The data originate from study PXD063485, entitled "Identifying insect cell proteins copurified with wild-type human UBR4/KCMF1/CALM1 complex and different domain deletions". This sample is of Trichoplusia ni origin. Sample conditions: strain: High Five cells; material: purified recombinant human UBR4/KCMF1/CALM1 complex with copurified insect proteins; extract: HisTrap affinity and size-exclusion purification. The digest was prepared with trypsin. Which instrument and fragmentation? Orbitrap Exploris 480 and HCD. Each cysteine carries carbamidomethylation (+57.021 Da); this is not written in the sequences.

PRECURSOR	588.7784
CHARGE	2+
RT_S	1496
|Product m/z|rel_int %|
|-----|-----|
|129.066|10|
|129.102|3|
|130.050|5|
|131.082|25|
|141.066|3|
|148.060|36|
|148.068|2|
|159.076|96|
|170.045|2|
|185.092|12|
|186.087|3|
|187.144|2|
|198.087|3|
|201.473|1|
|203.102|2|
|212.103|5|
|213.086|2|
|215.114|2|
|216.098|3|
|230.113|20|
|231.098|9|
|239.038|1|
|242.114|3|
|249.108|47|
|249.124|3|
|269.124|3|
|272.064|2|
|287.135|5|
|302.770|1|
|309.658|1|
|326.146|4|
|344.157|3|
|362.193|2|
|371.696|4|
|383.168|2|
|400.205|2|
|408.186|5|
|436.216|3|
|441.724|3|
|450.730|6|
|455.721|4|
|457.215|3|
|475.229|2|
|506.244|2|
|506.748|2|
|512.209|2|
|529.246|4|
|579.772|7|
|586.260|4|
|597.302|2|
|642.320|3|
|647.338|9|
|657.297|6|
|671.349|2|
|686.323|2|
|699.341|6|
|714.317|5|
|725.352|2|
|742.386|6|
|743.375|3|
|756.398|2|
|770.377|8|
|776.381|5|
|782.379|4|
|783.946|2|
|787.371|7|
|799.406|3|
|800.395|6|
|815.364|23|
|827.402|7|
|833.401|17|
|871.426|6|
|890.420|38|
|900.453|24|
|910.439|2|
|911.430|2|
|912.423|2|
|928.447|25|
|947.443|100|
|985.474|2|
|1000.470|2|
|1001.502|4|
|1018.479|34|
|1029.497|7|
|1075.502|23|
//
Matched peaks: 148.060 (y1) | 249.108 (y2) | 362.193 (y3) | 647.338 (y5) | 776.381 (y6) | 833.401 (y7) | 890.420 (y8) | 947.443 (y9) | 1018.479 (y10) | 1075.502 (y11) | 159.076 (b2) | 230.113 (b3) | 287.135 (b4) | 344.157 (b5) | 686.323 (b8) | 815.364 (b9) | 408.186 (b9(2+)) | 928.447 (b10) | 1029.497 (b11) | 130.050 (y1-18) | 231.098 (y2-18) | 1000.470 (y10-18) | 529.246 (y11-18(2+)) | 141.066 (b2-18) | 212.103 (b3-18) | 269.124 (b4-18) | 326.146 (b5-18) | 383.168 (b6-18) | 512.209 (b7-18) | 910.439 (b10-18) | 911.430 (b10-17) | 455.721 (b10-18(2+)) | 506.244 (b11-18(2+)) | 131.082 (a2) | 787.371 (a9) | 900.453 (a10) | 1001.502 (a11) | 579.772 (parent-18(2+)) | 129.066 (internal GA) | 186.087 (internal GAG) | 506.748 (b11-18(2+) M+1)
Top hit: TGAGGGEREITE (confidence 0.99)
PTMs: none | Theoretical neutral mass: 1175.5418 Da | Intensity explained: 81% | Backbone bonds with an ion: 11 of 11 | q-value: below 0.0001 | Observed mass: 1175.542 Da | Residues the ladder does not order: none